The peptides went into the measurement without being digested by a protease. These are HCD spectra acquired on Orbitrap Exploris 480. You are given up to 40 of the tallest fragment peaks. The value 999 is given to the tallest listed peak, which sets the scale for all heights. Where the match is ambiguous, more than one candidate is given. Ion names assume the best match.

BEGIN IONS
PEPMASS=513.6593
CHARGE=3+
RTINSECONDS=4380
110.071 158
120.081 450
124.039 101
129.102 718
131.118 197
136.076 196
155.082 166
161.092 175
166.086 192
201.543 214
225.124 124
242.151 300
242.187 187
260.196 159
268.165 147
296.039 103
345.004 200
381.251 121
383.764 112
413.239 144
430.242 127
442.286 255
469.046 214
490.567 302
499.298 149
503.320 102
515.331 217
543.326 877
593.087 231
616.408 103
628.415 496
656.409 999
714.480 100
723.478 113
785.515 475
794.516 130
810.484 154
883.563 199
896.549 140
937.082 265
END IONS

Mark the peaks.
161.092 → y2 +AA
503.320 → y5 +KTI
616.408 → y6 +L
883.563 → y9 +PGL
442.286 → y9^2
430.242 → b4
543.326 → b5 +L
656.409 → b6 +L
810.484 → b8 +PG
515.331 → a5
628.415 → a6
268.165 → internal LPG
381.251 → internal LLPG

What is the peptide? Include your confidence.
ARTTLLPGLLKTIAA (firm)